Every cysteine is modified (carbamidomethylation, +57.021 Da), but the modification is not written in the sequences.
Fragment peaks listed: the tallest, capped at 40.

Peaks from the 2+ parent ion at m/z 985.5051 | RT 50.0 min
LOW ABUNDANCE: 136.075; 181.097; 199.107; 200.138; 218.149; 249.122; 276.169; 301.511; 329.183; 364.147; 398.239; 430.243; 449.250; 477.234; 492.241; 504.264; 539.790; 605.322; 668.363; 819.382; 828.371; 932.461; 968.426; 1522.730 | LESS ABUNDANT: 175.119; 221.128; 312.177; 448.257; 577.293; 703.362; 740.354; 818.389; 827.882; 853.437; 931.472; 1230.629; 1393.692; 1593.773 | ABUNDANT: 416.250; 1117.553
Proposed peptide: TFKAEYIWIDGTEPTAK
Confidence: confident, 99%
Matched intensity: 76%
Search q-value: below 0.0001
Species: Streptomyces peucetius
Order taken from the database: T1-F2, G11-E13, P14-T15, A16-K17
Labelled peaks: immonium Y = 136.075, internal PT-H2O = 181.097, internal PT = 199.107, y2-H2O = 200.138, y2 = 218.149, a2 = 221.128, b2 = 249.122, internal FK = 276.169, internal KAE = 329.183, internal AEY = 364.147, y4-H2O = 398.239, y4 = 416.250, b4-H2O = 430.243, b4 = 448.257, internal AEYI = 477.234, internal KAEY = 492.241, b5 = 577.293, y7 = 703.362, b6 = 740.354, y8 = 818.389, b7 = 853.437, y9 = 931.472, y10 = 1117.553, y11 = 1230.629, y12 = 1393.692, y13 = 1522.730, y14 = 1593.773

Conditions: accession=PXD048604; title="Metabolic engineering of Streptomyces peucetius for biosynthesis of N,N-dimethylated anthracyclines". The specimen is from Streptomyces peucetius subsp. caesius. The peptides result from digestion with trypsin. Acquisition: HCD on Q Exactive HF.